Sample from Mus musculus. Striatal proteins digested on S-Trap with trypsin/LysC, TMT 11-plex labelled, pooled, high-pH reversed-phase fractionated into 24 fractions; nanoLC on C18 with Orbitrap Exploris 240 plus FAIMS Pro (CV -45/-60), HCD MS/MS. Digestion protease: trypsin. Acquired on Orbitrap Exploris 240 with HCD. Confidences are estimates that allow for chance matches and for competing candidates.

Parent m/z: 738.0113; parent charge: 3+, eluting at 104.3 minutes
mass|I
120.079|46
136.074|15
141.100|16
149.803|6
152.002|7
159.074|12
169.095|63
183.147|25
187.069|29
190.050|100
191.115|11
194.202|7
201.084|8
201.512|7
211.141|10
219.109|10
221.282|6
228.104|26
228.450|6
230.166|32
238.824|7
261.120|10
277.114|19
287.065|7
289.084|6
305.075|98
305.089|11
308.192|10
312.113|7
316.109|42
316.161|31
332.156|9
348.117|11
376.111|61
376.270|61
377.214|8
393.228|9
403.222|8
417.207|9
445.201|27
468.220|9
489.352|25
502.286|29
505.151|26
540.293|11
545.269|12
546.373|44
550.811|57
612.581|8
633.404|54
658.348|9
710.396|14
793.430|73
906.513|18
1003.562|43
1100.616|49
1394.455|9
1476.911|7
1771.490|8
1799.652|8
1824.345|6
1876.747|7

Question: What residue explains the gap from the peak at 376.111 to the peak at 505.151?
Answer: Delta = 129.040; match: glutamate (E) (residue mass 129.043).

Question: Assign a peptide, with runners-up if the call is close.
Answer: [Acetyl]-M[Oxidation]DAEYPAFEPPLC[Carbamidomethyl]SGLK[TMT6plex] (almost certain, 99%)

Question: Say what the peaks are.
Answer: y1 at 376.270; y2 at 489.352; y3 at 546.373; y4 at 633.404; y5 at 793.430; y6 at 906.513; y7 at 1003.562; y7 2+ at 502.286; y8 at 1100.616; y8 2+ at 550.811; b1 at 190.050; b2 at 305.075; b3 at 376.111; b4 at 505.151; b2-H2O at 287.065; b3-CH4SO at 312.113; a3 at 348.117; internal PA-CO at 141.100; internal DA-CO at 159.074; internal PA at 169.095; internal PL-CO at 183.147; internal DA at 187.069; internal AF-CO at 191.115; internal AE at 201.084; internal PL at 211.141; internal AF at 219.109; internal YP at 261.120; internal FE at 277.114; internal C[Carbamidomethyl]SG at 305.089; internal PPL at 308.192; internal DAE at 316.109; internal PAF at 316.161; internal YPA at 332.156; internal PAFE at 445.201; internal PPLC[Carbamidomethyl] at 468.220; imm(F) at 120.079; imm(Y) at 136.074; intact tag at 230.166

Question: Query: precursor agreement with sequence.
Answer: Theory gives m/z 738.0216; the error is then -14.0 ppm.

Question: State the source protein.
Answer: Transmembrane protein 181A (Tmem181a, A0A338P7C9), residues 1 to 17.

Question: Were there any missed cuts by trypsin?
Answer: Zero.

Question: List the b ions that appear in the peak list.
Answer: b1, b2, b3 and b4.